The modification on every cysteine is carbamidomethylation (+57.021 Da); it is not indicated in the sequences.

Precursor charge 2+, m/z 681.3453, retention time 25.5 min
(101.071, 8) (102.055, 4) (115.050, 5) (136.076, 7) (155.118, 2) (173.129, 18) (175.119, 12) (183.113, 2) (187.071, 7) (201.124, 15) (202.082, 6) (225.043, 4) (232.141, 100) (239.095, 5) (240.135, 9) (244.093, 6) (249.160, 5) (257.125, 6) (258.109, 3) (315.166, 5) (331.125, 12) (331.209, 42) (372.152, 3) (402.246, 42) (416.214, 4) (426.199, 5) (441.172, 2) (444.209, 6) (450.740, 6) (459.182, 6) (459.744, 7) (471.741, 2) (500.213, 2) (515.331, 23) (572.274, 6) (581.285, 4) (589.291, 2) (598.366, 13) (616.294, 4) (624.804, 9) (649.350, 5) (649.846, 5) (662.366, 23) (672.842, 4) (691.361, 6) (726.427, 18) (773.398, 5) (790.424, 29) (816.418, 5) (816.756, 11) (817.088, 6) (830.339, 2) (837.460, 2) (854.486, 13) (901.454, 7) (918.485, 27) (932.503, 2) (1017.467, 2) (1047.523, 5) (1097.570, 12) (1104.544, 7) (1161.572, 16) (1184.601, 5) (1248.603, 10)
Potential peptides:
#1 LSGGEQQM(+15.99)LAVGR | firm
Chemical formula: C55H96N18O20S
Monoisotopic mass: 1360.6769 Da
Mass error: -0.6 ppm
Explained intensity: 87%
Bonds covered: 12 of 12
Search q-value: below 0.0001
Residues whose order the peaks leave open: none
Peak labels: y2 (232.14), y4 (402.25), y3 (331.21), y7 (790.42), y8 (918.49), y6 (662.37), y5 (515.33), a2 (173.13), y7-64 (726.43), y11 (1161.57), b2 (201.12), y8-64 (854.49), y6-64 (598.37), y1 (175.12), y11-64 (1097.57), int. SGGE (331.13), y12 (1248.60), y12^2+ (624.80), b3-18 (240.14), Q immonium (101.07), int. GE (187.07), y10 (1104.54), y8^2+ (459.74), y8-17 (901.45), b5 (444.21), b6 (572.27), int. GGE (244.09), int. QQ (257.13), int. SGG (202.08), b5-18 (426.20), precursor-64^2+ M+1 (649.85), int. GG (115.05), precursor-64^2+ (649.35), b4 (315.17), y7-17 (773.40), y12-64 (1184.60), y9 (1047.52), a5 (416.21), E immonium (102.06), y11^2+ (581.29), y12-17^2+ (616.29), int. EQ (258.11), int. GGEQ (372.15), b8-17 (830.34), b2-18 (183.11)

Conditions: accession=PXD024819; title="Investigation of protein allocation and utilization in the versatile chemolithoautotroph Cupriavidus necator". The sample was prepared from Cupriavidus necator H16. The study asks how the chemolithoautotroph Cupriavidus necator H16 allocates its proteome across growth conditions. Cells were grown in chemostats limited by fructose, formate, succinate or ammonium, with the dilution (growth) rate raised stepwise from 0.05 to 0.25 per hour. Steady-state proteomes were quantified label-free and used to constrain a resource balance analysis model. Sample conditions: strain: H16 (DSM 428); genome: GCA_000009285.2; material: whole cells; setting: chemostat steady state; medium: minimal medium, ammonium limitation (fructose carbon source); dilution rate: 0.25 per hour. Proteins were cut into peptides with trypsin. Precursors were fragmented using HCD; instrument: Q Exactive HF.